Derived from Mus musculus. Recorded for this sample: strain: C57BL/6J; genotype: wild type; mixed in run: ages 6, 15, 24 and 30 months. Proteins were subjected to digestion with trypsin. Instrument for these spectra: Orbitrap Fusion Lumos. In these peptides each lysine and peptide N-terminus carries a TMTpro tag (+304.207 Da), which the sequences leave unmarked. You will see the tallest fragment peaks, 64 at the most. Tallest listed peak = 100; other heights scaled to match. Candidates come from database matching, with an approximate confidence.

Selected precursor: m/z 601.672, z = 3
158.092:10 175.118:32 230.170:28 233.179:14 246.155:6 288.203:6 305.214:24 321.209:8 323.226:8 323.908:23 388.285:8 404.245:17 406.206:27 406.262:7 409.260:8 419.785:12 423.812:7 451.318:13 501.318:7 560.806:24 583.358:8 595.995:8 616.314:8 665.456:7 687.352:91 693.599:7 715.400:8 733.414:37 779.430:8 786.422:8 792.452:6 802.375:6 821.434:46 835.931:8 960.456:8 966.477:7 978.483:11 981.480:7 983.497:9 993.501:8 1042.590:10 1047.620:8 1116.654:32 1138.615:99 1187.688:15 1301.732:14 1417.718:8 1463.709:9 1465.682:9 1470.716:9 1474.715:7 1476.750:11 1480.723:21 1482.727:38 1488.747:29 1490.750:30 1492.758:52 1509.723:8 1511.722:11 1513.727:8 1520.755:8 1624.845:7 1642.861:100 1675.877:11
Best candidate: TKYDANQQAR
Probability correct: 99%
Formula: C65[13C]14H129N19[15N]4O24
Monoisotopic mass: 1801.9932 Da
Matched intensity: 25%
Bond coverage: 9 of 9
Organism: Mus musculus
Measured neutral mass: 1801.994 Da
Stretches of unproven order: none
What each peak is: 158.09: y1-17 | 175.12: y1 | 246.16: y2 | 305.21: intact tag | 406.26: b1 | 419.79: b2(2+) | 501.32: b3(2+) | 596.00: p-17(3+) | 616.31: y5 | 687.35: y6 | 715.40: b7(2+) | 779.43: b8(2+) | 802.38: y7 | 1116.65: b4 | 1187.69: b5 | 1301.73: b6